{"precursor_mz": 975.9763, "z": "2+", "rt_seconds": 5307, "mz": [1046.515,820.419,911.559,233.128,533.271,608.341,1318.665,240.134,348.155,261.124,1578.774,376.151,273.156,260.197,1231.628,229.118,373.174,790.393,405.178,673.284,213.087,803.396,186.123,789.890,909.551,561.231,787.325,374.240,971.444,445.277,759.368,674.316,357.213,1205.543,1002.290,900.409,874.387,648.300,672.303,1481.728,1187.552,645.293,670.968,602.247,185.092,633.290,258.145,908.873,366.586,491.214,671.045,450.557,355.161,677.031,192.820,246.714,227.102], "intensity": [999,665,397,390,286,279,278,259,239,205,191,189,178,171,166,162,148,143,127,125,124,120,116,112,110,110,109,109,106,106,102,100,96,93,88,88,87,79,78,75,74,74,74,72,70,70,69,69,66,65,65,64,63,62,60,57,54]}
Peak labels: 260.197 y2 | 374.240 y3 | 445.277 y4 | 608.341 y5 | 820.419 y7 | 1046.515 y9 | 1231.628 y11 | 1318.665 y12 | 1481.728 y13 | 1578.774 y14 | 789.890 y14^2+ | 258.145 b3 | 373.174 b4 | 633.290 b6 | 672.303 b13^2+ | 357.213 y3-17 | 803.396 y7-17 | 240.134 b3-18 | 355.161 b4-18 | 185.092 int(DP-28) | 186.123 int(GK) | 213.087 int(DP) | 227.102 int(PE) | 229.118 int(ID) | 233.128 int(PY-28) | 261.124 int(PY) | 273.156 int(SGK) | 348.155 int(PYS) | 376.151 int(DPY) | 405.178 int(PYSG) | 533.271 int(PYSGK) | 561.231 int(PDYAN) | 602.247 int(PEPDY) | 673.284 int(PEPDYA) | 674.316 int(PDYANL) | 790.393 y14^2+ 13C
Assignment: GSIDPYSGKPEPDYANLK (99%)
Formula: C87H131N21O30 | Calculated monoisotopic mass: 1949.9371 Da | Bond coverage: 11 of 17 | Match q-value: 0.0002 | From protein: Adenylylsulfate reductase, beta subunit (aspB, Q8KE28) | Position in protein: 110-127 | Organism: Chlorobaculum tepidum

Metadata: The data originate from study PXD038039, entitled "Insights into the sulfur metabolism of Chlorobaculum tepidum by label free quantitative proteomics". Sample species: Chlorobaculum tepidum TLS. Recorded for this sample: material: whole cell lysate; time: 20 hours post incubation. The protein sample was treated with trypsin for digestion. Fragmentation: HCD.